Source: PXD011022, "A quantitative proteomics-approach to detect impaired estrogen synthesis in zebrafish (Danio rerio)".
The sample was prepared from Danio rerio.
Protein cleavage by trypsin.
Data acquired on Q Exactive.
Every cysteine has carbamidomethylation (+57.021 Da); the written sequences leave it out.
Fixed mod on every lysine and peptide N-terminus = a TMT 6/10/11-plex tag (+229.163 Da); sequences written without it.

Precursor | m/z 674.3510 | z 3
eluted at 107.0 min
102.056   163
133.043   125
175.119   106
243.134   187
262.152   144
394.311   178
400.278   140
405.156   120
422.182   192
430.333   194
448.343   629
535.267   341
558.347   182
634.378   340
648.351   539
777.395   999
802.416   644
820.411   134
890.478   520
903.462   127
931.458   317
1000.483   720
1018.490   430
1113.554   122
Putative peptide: GLGTDEESLIEILCSR
Estimated probability: 0.99
Theoretical neutral mass: 2020.0350 Da; Precursor mass error: -1.9 ppm; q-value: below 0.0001; Source protein: Annexin (anxa2a, Q804G9); Protein positions: 118-133; Protein's organism: Danio rerio; Observed mass: 2020.031 Da; Stretches of unproven order: G1-L2, G3-T4, D5-E6
Ion assignments: 102.056 [Imm-E], 133.043 [Imm-C(cam)], 175.119 [y1], 243.134 [int(IE)], 262.152 [y2], 400.278 [b2], 405.156 [y3-NH3], 422.182 [y3], 535.267 [y4], 558.347 [b4], 648.351 [y5], 777.395 [y6], 802.416 [b6], 890.478 [y7], 903.462 [a7], 931.458 [b7], 1000.483 [b8-H2O], 1018.490 [b8], 1113.554 [b9-H2O]